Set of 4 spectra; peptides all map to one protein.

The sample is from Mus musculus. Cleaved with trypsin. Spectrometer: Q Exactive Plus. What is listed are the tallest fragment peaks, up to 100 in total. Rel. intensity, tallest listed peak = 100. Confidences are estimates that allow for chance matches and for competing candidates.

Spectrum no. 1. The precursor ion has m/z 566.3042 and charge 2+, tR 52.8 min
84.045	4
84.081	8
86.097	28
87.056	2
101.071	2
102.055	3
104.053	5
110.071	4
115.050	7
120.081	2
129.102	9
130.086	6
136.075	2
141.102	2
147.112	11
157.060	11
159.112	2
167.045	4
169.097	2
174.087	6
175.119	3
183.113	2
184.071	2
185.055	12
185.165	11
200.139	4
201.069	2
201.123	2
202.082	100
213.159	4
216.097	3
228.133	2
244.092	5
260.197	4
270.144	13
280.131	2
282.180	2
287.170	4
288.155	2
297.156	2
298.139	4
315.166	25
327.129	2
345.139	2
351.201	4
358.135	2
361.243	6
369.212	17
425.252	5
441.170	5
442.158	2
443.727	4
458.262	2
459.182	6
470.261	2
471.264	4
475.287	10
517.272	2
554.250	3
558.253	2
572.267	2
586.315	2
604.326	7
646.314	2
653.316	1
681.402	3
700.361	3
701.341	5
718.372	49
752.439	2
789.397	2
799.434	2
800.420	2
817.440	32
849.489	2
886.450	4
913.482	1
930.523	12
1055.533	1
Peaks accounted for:
147.112  y1 +K
260.197  y2 +L
361.243  y3 +T
475.287  y4 +N
604.326  y5 +E
718.372  y6 +N
817.440  y7 +V
930.523  y8 +L
202.082  b2 +SN
315.166  b3 +L
129.102  y1-18
130.086  y1-17
458.262  y4-17
586.315  y5-18
700.361  y6-18
701.341  y6-17
799.434  y7-18
800.420  y7-17
184.071  b2-18
185.055  b2-17
297.156  b3-18
298.139  b3-17
174.087  a2
287.170  a3
185.165  internal LV-28
200.139  internal NL-28
213.159  internal LV
216.097  internal NT
228.133  internal NL
244.092  internal NE
327.129  internal ENT-18
345.139  internal ENT
358.135  internal NEN
459.182  internal NENT
84.045  imm. E-18
84.081  imm. K-17
86.097  imm. L/I
87.056  imm. N
102.055  imm. E
Best hit: SNLVNENTLK
Estimated probability: 99%
Lower-ranked matches: none

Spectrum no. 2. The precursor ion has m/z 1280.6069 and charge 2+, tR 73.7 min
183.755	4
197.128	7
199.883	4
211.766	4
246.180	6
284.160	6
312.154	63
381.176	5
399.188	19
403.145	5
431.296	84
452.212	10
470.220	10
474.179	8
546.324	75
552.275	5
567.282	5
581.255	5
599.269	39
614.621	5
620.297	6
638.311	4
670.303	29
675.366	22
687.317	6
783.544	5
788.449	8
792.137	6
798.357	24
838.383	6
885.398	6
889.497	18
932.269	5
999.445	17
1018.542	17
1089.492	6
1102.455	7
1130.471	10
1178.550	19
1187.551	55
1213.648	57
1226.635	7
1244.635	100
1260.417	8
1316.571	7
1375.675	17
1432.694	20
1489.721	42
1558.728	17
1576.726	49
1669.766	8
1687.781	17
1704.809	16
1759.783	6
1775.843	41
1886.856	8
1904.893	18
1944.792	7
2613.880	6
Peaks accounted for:
246.180  y2 +VK
431.296  y4 +GK
546.324  y5 +N(deam)
675.366  y6 +E
788.449  y7 +L
889.497  y8 +T
1018.542  y9 +E
1244.635  y11 +PE
1375.675  y12 +M
1432.694  y13 +G
1489.721  y14 +G
1704.809  y16 +QS
1775.843  y17 +A
1904.893  y18 +E
1089.492  y21^2+ +DSA
1187.551  y23^2+ +PV
284.160  b3 +SVP
1316.571  b14
1226.635  y11-18
1558.728  y15-18
1687.781  y16-17
1178.550  y23-18^2+
567.282  b6-18
638.311  b7-18
197.128  internal VP
312.154  internal PVD
399.188  internal PVDS
403.145  internal DSAE
470.220  internal PVDSA
599.269  internal PVDSAE
Best hit: SVPVDSAEAQSGGMPEETLEN(deam)GKVK
Estimated probability: 99%
Lower-ranked matches: none

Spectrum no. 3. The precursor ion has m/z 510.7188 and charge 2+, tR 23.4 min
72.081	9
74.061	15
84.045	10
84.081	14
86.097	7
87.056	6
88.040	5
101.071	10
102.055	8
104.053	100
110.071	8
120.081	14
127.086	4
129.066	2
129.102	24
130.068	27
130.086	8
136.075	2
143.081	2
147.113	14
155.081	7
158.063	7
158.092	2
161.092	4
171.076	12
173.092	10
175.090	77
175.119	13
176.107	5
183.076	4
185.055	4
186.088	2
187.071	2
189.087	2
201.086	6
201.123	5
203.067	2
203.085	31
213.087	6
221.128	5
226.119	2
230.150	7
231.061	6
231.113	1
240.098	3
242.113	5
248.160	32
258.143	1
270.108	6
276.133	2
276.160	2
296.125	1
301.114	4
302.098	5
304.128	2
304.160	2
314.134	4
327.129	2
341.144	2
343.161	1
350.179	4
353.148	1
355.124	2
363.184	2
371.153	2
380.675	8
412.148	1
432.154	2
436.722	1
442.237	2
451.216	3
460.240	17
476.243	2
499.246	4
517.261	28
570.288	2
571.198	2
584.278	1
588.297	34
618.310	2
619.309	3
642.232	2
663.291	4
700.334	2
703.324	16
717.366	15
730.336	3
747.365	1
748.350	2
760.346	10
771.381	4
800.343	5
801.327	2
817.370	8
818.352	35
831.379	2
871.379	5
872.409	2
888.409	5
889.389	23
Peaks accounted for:
147.113  y1 +K
248.160  y2 +T
363.184  y3 +D
460.240  y4 +P
517.261  y5 +G
588.297  y6 +A
703.324  y7 +D
818.352  y8 +N(deam)
889.389  y9 +A
203.085  b2 +MA
129.102  y1-18
130.086  y1-17
230.150  y2-18
499.246  y5-18
570.288  y6-18
343.161  y7-18^2+
800.343  y8-18
801.327  y8-17
871.379  y9-18
175.090  a2
101.071  internal AG-28
127.086  internal GP-28
129.066  internal AG
155.081  internal GP
187.071  internal AN(deam)
203.067  internal N(deam)D-28
213.087  internal PD
226.119  internal AGP
231.061  internal N(deam)D
270.108  internal GPD
296.125  internal PDT-18
302.098  internal AN(deam)D
314.134  internal PDT
341.144  internal DAGP
371.153  internal GPDT
74.061  imm. T
84.081  imm. K-17
88.040  imm. D
104.053  imm. M
Best hit: MAN(deam)DAGPDTK
Estimated probability: 99%
Lower-ranked matches: none

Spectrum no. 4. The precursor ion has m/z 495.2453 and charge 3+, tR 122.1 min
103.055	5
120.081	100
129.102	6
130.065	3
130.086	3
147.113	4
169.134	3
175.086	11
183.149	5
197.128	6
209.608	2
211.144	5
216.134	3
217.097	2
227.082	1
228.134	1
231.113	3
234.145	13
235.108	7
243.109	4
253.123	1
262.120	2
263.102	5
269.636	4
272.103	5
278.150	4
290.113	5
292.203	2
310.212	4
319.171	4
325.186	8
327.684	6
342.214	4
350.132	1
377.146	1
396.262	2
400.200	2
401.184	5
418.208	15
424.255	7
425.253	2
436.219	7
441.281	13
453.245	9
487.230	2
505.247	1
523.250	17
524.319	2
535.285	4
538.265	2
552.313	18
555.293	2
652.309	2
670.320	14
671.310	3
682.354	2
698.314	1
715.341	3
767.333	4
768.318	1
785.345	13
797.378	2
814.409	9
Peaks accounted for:
147.113  y1 +K
234.145  y2 +S
436.219  y3 +W(ox)
523.250  y4 +S
670.320  y5 +F
785.345  y6 +D
197.128  b2 +VP
310.212  b3 +L
424.255  b4 +N
552.313  b5 +Q
814.409  b7 +FD
129.102  y1-18
130.086  y1-17
216.134  y2-18
418.208  y3-18
209.608  y3-18^2+
253.123  y4-18^2+
652.309  y5-18
767.333  y6-18
768.318  y6-17
292.203  b3-18
535.285  b5-17
682.354  b6-17
797.378  b7-17
169.134  a2
396.262  a4
524.319  a5
183.149  internal PL-28
211.144  internal PL
217.097  internal FS-18
228.134  internal LN
235.108  internal FS
243.109  internal NQ
262.120  internal SW(ox)-28
263.102  internal FD
272.103  internal SW(ox)-18
290.113  internal SW(ox)
325.186  internal PLN
350.132  internal DFS
377.146  internal SW(ox)S
453.245  internal PLNQ
715.341  internal PLNQFD
120.081  imm. F
Best hit: VPLNQFDFSW(ox)SK
Estimated probability: 90%
Lower-ranked matches: none

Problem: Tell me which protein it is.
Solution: ATP-dependent RNA helicase DDX18 (Ddx18, Q8K363).

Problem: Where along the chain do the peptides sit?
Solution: SVPVDSAEAQSGGMPEETLENGKVK (60-84), MANDAGPDTK (118-127), SNLVNENTLK (173-182), VPLNQFDFSWSK (536-547).

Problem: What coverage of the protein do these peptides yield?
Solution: Out of 660 residues, 57; that is 9%.